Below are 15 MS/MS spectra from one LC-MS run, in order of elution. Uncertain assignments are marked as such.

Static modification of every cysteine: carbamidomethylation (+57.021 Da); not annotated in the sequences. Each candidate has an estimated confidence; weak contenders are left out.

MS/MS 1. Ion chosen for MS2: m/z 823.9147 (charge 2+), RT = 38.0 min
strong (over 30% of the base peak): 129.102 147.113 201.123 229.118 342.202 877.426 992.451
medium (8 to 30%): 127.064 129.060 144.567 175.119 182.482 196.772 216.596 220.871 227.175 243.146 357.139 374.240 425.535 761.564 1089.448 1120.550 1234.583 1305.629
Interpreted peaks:
147.11 y1+ +K
374.24 y3+ +NI
877.43 y8+
992.45 y9+ +D
1120.55 y10+ +K
1234.58 y11+ +N
1305.63 y12+ +A
229.12 b2+ +DL
342.20 b3+ +L
129.10 y1-H2O+
201.12 a2+
227.18 internal LL
243.15 internal NK
First choice: DLLANKDSETGENIK (99%)
Calculated mass: 1645.8159 Da
Order not fixed by the main ion series: D1-L2, S8-E12, N13-I14

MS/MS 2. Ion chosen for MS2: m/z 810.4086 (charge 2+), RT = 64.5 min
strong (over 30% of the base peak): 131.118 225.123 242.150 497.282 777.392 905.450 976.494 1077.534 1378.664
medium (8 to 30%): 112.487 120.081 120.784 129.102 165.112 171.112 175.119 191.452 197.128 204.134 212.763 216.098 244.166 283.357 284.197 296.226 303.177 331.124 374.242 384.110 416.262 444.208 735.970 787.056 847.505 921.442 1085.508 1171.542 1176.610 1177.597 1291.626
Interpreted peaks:
175.12 y1+ +R
303.18 y2+ +Q
416.26 y3+ +I
777.39 y6+ +MTE
905.45 y7+ +Q
976.49 y8+ +A
1077.53 y9+ +T
1176.61 y10+ +V
1291.63 y11+ +D
1378.66 y12+ +S
242.15 b2+ +LQ
444.21 b4+ +SD
225.12 b2-NH3+
216.10 internal QS
331.12 internal QSD
First choice: LQSDVTAQMTEIQR (99%)
Calculated mass: 1618.7985 Da
Order not fixed by the main ion series: L1-Q2, M9-E11

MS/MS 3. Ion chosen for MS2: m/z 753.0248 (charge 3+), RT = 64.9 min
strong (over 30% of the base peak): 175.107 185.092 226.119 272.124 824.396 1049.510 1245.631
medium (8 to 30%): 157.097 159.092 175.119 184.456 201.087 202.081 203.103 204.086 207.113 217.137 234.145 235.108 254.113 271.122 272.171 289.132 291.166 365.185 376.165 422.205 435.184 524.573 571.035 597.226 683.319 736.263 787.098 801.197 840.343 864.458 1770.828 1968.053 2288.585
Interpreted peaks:
365.19 y3+ +SMK
422.21 y4+ +G
824.40 y8+
1049.51 y10+ +PQ
1245.63 y12+ +PV
203.10 b2+ +TT
185.09 b2-H2O+
272.12 b3-H2O+
175.11 a2+
201.09 internal AE
207.11 internal SF-CO
226.12 internal PQ
235.11 internal SF
289.13 internal CK
376.17 internal SCK
435.18 internal SFAE
First choice: TTSFAESCKPVPQPSAFGSMK (90%)
Calculated mass: 2256.0555 Da
Order not fixed by the main ion series: S3-K9, P10-V11, P12-Q13, P14-F17, S19-K21

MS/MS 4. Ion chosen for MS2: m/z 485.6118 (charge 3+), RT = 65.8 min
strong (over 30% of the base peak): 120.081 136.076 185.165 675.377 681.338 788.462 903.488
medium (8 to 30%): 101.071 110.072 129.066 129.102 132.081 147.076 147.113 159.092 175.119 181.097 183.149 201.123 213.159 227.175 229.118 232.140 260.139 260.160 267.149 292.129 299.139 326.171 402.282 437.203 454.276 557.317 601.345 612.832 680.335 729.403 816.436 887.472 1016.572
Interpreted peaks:
175.12 y1+ +R
402.28 y3+ +KV
675.38 y6+ +GTD
788.46 y7+ +I
903.49 y8+ +D
1016.57 y9+ +L
557.32 y10++ +P
213.16 b2+ +VI
612.83 y11-H2O++
185.17 a2+
326.17 internal PLD
First choice: VIEPLDIGTDKVR (99%)
Calculated mass: 1453.8140 Da
Order not fixed by the main ion series: V1-I2, G8-D10, K11-V12

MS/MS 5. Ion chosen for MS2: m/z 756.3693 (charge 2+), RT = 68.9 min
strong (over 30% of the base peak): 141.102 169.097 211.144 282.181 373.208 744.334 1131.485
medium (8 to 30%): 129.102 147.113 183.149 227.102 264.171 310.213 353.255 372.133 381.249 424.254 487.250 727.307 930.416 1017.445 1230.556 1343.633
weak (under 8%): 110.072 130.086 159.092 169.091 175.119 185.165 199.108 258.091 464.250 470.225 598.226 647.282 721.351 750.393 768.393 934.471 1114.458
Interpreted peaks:
147.11 y1+ +K
373.21 y3+ +PE
487.25 y4+ +N
647.28 y5+ +C
744.33 y6+ +P
930.42 y7+ +W
1017.45 y8+ +S
1131.49 y9+ +N
1230.56 y10+ +V
1343.63 y11+ +L
169.10 b2+ +AP
282.18 b3+ +L
381.25 b4+ +V
129.10 y1-H2O+
130.09 y1-NH3+
470.23 y4-NH3+
727.31 y6-NH3+
1114.46 y9-NH3+
264.17 b3-H2O+
750.39 b7-H2O+
141.10 a2+
353.26 a4+
183.15 internal PL-CO
199.11 internal PE-CO
211.14 internal PL
227.10 internal PE
258.09 internal PC
310.21 internal PLV
372.13 internal PCN
424.25 internal PLVN
598.23 internal PCNPE
159.09 imm(W)
First choice: APLVNSWPCNPEK (99%)
Calculated mass: 1510.7238 Da
Order not fixed by the main ion series: A1-P2, P11-E12

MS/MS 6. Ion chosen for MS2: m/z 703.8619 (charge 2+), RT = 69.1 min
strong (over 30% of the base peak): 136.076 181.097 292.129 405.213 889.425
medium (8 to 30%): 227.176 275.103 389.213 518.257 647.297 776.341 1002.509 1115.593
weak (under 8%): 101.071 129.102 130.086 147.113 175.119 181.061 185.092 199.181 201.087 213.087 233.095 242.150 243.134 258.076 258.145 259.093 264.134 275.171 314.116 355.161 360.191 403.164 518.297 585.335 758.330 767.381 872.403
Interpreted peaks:
147.11 y1+ +K
275.17 y2+ +Q
389.21 y3+ +N
518.26 y4+ +E
647.30 y5+ +E
776.34 y6+ +E
889.43 y7+ +I
1002.51 y8+ +L
1115.59 y9+ +L
292.13 b2+ +YQ
405.21 b3+ +L
518.30 b4+ +L
129.10 y1-H2O+
130.09 y1-NH3+
258.15 y2-NH3+
758.33 y6-H2O+
872.40 y7-NH3+
275.10 b2-NH3+
264.13 a2+
199.18 internal LL-CO
227.18 internal LL
242.15 internal QL
243.13 internal IE
259.09 internal EE
101.07 imm(Q)
136.08 imm(Y)
First choice: YQLLIEEENQK (99%)
Calculated mass: 1405.7089 Da
Order not fixed by the main ion series: Y1-Q2

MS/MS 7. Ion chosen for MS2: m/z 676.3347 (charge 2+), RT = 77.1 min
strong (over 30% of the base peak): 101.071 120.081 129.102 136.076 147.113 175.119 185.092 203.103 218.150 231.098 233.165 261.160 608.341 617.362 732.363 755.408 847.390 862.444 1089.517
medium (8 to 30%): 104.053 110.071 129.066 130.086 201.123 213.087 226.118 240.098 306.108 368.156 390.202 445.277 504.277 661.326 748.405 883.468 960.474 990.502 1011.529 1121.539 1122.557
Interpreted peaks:
147.11 y1+ +K
218.15 y2+ +A
445.28 y4+ +NL
608.34 y5+ +Y
755.41 y6+ +F
883.47 y7+ +Q
1011.53 y8+ +Q
213.09 b2+ +DP
129.10 y1-H2O+
130.09 y1-NH3+
201.12 y2-NH3+
1122.56 y9-NH3+
185.09 a2+
101.07 imm(Q)
120.08 imm(F)
136.08 imm(Y)
First choice: DPQQQFYNLAK (99%)
Calculated mass: 1350.6568 Da
Order not fixed by the main ion series: D1-P2, N8-L9

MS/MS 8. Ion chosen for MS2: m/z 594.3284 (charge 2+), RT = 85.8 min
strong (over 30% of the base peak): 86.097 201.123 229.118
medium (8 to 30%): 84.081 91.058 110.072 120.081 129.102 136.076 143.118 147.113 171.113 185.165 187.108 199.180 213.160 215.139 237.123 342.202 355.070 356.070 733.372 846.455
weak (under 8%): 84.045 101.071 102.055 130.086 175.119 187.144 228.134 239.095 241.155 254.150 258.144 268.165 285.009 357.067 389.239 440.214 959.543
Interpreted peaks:
147.11 y1+ +K
389.24 y3+ +IE
733.37 y6+ +DQT
846.46 y7+ +L
959.54 y8+ +I
229.12 b2+ +DL
342.20 b3+ +I
129.10 y1-H2O+
130.09 y1-NH3+
258.14 y2-H2O+
201.12 a2+
187.14 internal TI-CO
215.14 internal TI
84.05 imm(E-H2O)
84.08 imm(K-NH3)
86.10 imm(L/I)
101.07 imm(Q)
102.06 imm(E)
First choice: DLILDQTIEK (99%)
Calculated mass: 1186.6445 Da
Order not fixed by the main ion series: D1-L2, D5-T7, I8-E9

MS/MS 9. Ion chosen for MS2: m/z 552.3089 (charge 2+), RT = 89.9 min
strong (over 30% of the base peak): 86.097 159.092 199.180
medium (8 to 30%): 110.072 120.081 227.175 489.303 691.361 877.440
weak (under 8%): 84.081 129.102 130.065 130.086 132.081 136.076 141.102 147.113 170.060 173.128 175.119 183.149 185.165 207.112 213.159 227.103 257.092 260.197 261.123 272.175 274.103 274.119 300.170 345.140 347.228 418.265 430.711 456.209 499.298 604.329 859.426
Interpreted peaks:
147.11 y1+ +K
260.20 y2+ +L
347.23 y3+ +S
418.27 y4+ +A
489.30 y5+ +A
604.33 y6+ +D
691.36 y7+ +S
877.44 y8+ +W
227.18 b2+ +LL
129.10 y1-H2O+
130.09 y1-NH3+
859.43 y8-H2O+
430.71 y8-NH3++
199.18 a2+
272.18 internal LW-CO
274.10 internal SDA
274.12 internal WS
300.17 internal LW
345.14 internal SDAA
84.08 imm(K-NH3)
86.10 imm(L/I)
159.09 imm(W)
First choice: LLWSDAASLK (80%); else LLWSDAASIK (20%)
Leucine and isoleucine cannot be told apart here.

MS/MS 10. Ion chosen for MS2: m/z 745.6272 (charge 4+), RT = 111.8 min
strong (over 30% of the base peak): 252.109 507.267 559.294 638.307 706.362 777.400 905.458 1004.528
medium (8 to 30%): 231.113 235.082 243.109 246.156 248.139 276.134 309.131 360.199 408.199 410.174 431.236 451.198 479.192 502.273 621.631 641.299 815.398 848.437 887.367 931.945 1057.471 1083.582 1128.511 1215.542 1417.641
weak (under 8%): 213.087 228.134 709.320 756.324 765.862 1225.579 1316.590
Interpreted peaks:
360.20 y3+ +GQR
431.24 y4+ +A
502.27 y5+ +A
559.29 y6+ +G
706.36 y7+ +F
777.40 y8+ +A
848.44 y9+ +A
905.46 y10+ +G
1004.53 y11+ +V
252.11 b2+ +NH
309.13 b3+ +G
408.20 b4+ +V
507.27 b5+ +V
638.31 b6+ +M
931.95 b17++
621.63 b17+++
235.08 b2-NH3+
213.09 internal PD
228.13 internal IN
243.11 internal NQ
276.13 internal AFG
First choice: NHGVVMPDANKENTINQLVGAAFGAAGQR (50%); else NHGVVMPDANKENTLNQLVGAAFGAAGQR (50%)
Leucine and isoleucine cannot be told apart here.

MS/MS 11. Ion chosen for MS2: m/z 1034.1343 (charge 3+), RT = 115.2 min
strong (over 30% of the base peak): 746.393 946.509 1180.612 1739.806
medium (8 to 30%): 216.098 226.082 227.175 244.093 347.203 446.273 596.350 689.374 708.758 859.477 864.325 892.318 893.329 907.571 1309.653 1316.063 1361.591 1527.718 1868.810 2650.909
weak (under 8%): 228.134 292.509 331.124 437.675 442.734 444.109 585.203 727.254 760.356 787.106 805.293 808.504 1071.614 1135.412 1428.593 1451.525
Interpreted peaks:
347.20 y3+ +ATR
446.27 y4+ +V
689.37 y6+ +GW
746.39 y7+ +G
859.48 y8+ +L
946.51 y9+ +S
1180.61 y11+ +FS
1309.65 y12+ +E
1527.72 y14+ +SM
1739.81 y16+ +PD
1316.06 y24++
227.18 b2+ +LL
1428.59 y26-H2O++
760.36 b7-NH3+
216.10 internal NE-CO
226.08 internal NE-H2O
228.13 internal LN
244.09 internal NE
331.12 internal NES
First choice: LLNESGYCTGHEPDSMEFSSLGGWVATR (90%)
Calculated mass: 3099.3702 Da
Order not fixed by the main ion series: N3-E4, S5-E12, P13-D14, S15-M16, F18-S19, G23-W24, A26-R28

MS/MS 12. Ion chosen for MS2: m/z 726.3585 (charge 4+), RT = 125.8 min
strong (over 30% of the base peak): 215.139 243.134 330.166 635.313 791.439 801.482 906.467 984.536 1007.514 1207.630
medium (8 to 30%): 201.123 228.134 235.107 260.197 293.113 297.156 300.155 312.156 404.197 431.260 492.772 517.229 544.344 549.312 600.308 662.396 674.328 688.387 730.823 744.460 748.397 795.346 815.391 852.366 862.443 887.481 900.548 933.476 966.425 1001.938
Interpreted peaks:
260.20 y2+ +LK
431.26 y4+ +GN
544.34 y5+ +I
744.46 y7+ +SI
801.48 y8+ +G
900.55 y9+ +V
600.31 b5+
730.82 b12++
795.35 b13++ +E
852.37 b14++ +N
966.43 b16++ +LD
1001.94 b17++ +A
228.13 internal AVG
300.16 internal LDA
First choice: RITNDAREDEMEENLDAVGSIIGNLK (90%)
Calculated mass: 2901.4138 Da
Order not fixed by the main ion series: R1-D5, A6-E12, L15-D16, S20-I21, G23-N24, L25-K26

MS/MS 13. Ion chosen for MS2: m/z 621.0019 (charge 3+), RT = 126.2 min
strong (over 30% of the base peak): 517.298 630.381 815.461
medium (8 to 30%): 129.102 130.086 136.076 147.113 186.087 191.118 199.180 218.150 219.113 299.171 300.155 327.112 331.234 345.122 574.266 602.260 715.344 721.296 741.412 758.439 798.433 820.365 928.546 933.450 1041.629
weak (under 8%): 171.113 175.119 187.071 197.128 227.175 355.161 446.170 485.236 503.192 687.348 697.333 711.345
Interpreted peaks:
147.11 y1+ +K
218.15 y2+ +A
331.23 y3+ +I
517.30 y5+ +GE
630.38 y6+ +L
758.44 y7+ +Q
815.46 y8+ +G
928.55 y9+ +L
1041.63 y10+ +L
219.11 b2+ +FA
721.30 b7+
820.37 b8+ +V
933.45 b9+ +L
129.10 y1-H2O+
130.09 y1-NH3+
741.41 y7-NH3+
798.43 y8-NH3+
191.12 a2+
171.11 internal LG
186.09 internal GQ
187.07 internal GE
199.18 internal LL-CO
227.18 internal LL
299.17 internal LGQ
300.16 internal LGE
327.11 internal PSC-H2O
345.12 internal PSC
446.17 internal PSCT
503.19 internal PSCTG
602.26 internal PSCTGV
First choice: FAPSCTGVLLGQLGEIAK (99%)
Calculated mass: 1859.9815 Da
Order not fixed by the main ion series: F1-A2, P3-G7, G14-E15

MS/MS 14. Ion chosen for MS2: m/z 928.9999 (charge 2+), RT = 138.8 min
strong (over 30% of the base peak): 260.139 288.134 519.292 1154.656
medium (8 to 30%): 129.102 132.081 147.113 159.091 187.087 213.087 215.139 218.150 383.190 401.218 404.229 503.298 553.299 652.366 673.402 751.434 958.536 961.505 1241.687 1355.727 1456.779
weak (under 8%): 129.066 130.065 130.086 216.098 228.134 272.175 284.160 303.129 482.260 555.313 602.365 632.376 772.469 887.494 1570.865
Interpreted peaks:
147.11 y1+ +K
218.15 y2+ +A
404.23 y3+ +W
503.30 y4+ +V
602.37 y5+ +V
673.40 y6+ +A
772.47 y7+ +V
887.49 y8+ +D
958.54 y9+ +A
1154.66 y11+ +PV
1241.69 y12+ +S
1355.73 y13+ +N
1456.78 y14+ +T
288.13 b2+ +TW
401.22 b3+ +I
129.10 y1-H2O+
130.09 y1-NH3+
260.14 a2+
215.14 internal IT
216.10 internal TN
284.16 internal SPV
303.13 internal TNS
383.19 internal PVAD
482.26 internal PVADV
553.30 internal PVADVA
159.09 imm(W)
First choice: TWITNSPVADVAVVWAK (99%)
Calculated mass: 1855.9832 Da
Order not fixed by the main ion series: T1-W2, P7-V8

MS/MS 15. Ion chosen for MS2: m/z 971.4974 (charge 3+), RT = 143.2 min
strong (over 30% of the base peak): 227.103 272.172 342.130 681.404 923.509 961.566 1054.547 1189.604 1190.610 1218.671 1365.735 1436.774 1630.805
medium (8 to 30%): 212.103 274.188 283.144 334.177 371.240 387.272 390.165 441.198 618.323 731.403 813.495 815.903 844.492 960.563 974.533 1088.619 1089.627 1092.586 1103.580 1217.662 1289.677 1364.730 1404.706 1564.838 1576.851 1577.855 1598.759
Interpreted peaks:
272.17 y2+ +PR
371.24 y3+ +V
681.40 y6+ +PNV
923.51 y8+ +NQ
1054.55 y9+ +M
334.18 b3+ +AVY
1598.76 b15+
First choice: AVYLGELATDHDVVDFIMNQPNVVPR (90%)
Calculated mass: 2911.4538 Da
Order not fixed by the main ion series: A1-Y3, L4-D15, F16-I17, N19-Q20, P21-V23, P25-R26

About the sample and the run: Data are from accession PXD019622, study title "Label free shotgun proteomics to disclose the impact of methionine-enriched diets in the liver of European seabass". Sample species: Dicentrarchus labrax. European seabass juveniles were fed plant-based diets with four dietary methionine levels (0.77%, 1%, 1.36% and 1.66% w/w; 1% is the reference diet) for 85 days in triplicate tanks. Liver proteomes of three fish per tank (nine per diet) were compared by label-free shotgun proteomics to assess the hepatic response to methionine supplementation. Conditions of this sample: material: liver; time: 85 days of feeding. Proteolysis: trypsin. Measurements were performed with Q Exactive as the instrument.